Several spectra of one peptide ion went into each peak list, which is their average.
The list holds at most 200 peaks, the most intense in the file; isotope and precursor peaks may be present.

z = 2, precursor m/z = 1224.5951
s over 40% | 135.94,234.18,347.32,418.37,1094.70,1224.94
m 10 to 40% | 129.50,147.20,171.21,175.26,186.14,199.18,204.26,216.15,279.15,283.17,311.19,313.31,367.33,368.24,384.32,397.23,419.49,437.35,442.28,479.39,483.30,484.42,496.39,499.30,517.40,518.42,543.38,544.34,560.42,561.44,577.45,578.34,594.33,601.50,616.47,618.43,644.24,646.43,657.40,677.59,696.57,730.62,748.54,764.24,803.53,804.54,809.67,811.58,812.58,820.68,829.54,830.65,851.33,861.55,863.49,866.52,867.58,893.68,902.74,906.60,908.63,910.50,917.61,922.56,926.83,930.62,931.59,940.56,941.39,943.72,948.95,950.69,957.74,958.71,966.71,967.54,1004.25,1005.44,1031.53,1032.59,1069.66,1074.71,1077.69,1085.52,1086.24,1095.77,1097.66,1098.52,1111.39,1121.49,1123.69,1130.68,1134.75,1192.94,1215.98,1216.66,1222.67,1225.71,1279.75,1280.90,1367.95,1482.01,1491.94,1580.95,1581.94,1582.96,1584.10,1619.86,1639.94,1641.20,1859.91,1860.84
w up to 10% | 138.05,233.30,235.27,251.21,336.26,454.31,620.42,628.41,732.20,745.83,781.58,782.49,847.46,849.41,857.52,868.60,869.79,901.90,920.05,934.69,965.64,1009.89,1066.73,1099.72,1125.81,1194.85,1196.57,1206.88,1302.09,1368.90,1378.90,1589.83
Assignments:
| m/z | ion |
|---|---|
| 147.20 | y_1+ |
| 234.18 | y_2+ |
| 251.21 | a_2+ |
| 279.15 | b_2+ |
| 347.32 | y_3+ |
| 418.37 | y_4+ |
| 419.49 | y_4+ isotope |
| 442.28 | b_3+ |
| 517.40 | y_5+ |
| 616.47 | y_6+ |
| 618.43 | a_5+ |
| 628.41 | b_5-H2O+ |
| 646.43 | b_5+ |
| 730.62 | y_7+ |
| 811.58 | y_8-H2O+ or y_16-H2O++ |
| 820.68 | y_16++ |
| 829.54 | y_8+ |
| 830.65 | y_8+ isotope |
| 866.52 | b_7+ |
| 867.58 | b_7+ isotope |
| 930.62 | y_18++ |
| 957.74 | y_9+ |
| 958.71 | y_9+ isotope |
| 1004.25 | y_19++ |
| 1077.69 | y_10-NH3+ |
| 1094.70 | y_10+ |
| 1095.77 | y_10+ isotope |
| 1280.90 | y_12+ |
| 1367.95 | y_13+ |
| 1368.90 | y_13+ isotope |
| 1482.01 | y_14+ |
| 1582.96 | y_15+ |
| 1584.10 | y_15+ isotope |
| 1619.86 | b_14+ |
| 1639.94 | y_16+ |
| 1859.91 | y_18+ |
Candidates, best first:
  YDYFGYGTNSSVHQVNVVALSK | 99%
Mods: none
Monoisotopic mass: 2447.1757 Da
Explained intensity: 34%
Cleavages seen: 19 of 21
Stretches of unproven order: Y1-D2, S11-V12

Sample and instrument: Sample source (organism): Zea mays. Fragmentation used: HCD. Fragment masses are of low resolution, good to about 0.5 m/z.